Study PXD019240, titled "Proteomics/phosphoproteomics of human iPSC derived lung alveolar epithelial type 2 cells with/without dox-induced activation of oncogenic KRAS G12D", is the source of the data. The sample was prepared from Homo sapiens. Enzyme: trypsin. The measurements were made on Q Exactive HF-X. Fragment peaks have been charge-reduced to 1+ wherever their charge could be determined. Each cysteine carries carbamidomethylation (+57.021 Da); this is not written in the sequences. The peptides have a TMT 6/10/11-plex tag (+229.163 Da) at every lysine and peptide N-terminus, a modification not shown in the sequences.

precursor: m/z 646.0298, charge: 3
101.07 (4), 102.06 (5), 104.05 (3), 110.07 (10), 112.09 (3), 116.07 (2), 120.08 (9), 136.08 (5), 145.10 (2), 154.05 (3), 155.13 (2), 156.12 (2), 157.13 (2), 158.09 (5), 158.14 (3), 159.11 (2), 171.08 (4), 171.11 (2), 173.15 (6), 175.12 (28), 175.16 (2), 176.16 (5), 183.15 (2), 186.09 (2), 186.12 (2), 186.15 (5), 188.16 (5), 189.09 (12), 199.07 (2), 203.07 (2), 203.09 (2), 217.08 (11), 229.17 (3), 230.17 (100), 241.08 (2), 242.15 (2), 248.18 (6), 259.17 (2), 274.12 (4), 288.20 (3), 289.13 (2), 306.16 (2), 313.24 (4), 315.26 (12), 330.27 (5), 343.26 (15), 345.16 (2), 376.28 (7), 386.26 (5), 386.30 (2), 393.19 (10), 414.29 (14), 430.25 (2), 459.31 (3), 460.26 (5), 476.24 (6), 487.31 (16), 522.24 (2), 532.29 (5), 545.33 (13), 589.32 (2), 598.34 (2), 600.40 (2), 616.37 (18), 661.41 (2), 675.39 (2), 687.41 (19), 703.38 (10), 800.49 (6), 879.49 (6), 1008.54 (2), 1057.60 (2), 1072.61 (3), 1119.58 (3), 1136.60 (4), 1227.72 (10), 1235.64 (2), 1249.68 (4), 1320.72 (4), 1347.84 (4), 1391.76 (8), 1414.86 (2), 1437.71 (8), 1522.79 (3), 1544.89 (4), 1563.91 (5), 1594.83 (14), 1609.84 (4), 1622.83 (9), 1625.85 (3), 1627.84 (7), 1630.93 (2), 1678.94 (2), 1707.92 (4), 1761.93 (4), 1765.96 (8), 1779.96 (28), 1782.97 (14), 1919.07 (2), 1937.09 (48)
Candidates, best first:
#1 LAMAALQEKESMR, probability 99%
Elemental formula: C77[13C]8H148N20[15N]2O24S2 | Monoisotopic mass: 1935.0687 Da | Error: -0.6 ppm | Cleavages seen: 12 of 12 | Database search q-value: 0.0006 | Source protein: TRIO and F-actin-binding protein (TRIOBP, Q9H2D6) | Species: Homo sapiens
Fragment annotation:
m/z 101.07: immonium Q
m/z 102.06: immonium E
m/z 104.05: immonium M
m/z 112.09: immonium R-NH3
m/z 158.09: y1-NH3
m/z 175.12: y1
m/z 230.17: whole tag
m/z 274.12: int. AMA
m/z 289.13: y2-NH3
m/z 306.16: y2
m/z 315.26: a1
m/z 343.26: b1
m/z 345.16: int. AMAA
m/z 386.30: a2
m/z 393.19: y3
m/z 414.29: b2
m/z 522.24: y4
m/z 545.33: b3
m/z 616.37: b4
m/z 687.41: b5
m/z 703.38: int. EKES
m/z 800.49: b6
m/z 879.49: y5
m/z 1008.54: y6
m/z 1057.60: b8
m/z 1119.58: y7-NH3
m/z 1136.60: y7
m/z 1249.68: y8
m/z 1320.72: y9
m/z 1391.76: y10
m/z 1414.86: b9
m/z 1522.79: y11
m/z 1630.93: b11